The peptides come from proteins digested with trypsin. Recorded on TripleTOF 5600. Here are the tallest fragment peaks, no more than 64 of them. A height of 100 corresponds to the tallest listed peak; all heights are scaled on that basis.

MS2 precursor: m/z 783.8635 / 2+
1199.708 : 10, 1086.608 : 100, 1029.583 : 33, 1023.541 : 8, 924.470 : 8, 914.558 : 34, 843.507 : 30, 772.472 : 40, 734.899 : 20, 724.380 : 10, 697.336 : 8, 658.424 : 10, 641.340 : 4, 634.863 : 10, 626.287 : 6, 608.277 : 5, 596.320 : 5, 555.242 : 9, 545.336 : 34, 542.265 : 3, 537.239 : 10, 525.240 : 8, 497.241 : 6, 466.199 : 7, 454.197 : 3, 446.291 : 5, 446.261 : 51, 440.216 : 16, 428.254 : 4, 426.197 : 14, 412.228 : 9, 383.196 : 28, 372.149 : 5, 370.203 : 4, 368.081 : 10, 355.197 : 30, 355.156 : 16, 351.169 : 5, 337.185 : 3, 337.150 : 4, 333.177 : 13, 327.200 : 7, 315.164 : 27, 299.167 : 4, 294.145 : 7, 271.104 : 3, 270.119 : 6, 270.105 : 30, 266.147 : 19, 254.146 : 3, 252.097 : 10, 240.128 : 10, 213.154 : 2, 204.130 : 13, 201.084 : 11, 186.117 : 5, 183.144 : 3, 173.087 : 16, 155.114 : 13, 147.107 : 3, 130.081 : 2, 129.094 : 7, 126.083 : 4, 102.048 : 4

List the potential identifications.
#1 AES(ph)LGDAANLVLEGK (prob. 90%)

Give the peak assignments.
[(333.18, "y(3) +EGK"), (446.26, "y(4) +L"), (545.34, "y(5) +V"), (658.42, "y(6) +L"), (843.51, "y(8) +AN"), (201.08, "b(2) +AE"), (368.08, "b(3) +S(ph)"), (315.16, "y(3)-H2O"), (428.25, "y(4)-H2O"), (270.11, "b(3)-H3PO4"), (383.20, "b(4)-H3PO4"), (440.22, "b(5)-H3PO4"), (555.24, "b(6)-H3PO4"), (626.29, "b(7)-H3PO4"), (734.90, "precursor-H3PO4²⁺"), (327.20, "int. NLV"), (372.15, "int. DAAN")]

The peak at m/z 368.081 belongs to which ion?
m/z 368.081 is assigned as b(3), that is, the first 3 residues (AES), charge 1+.

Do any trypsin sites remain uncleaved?
Missed sites: 0.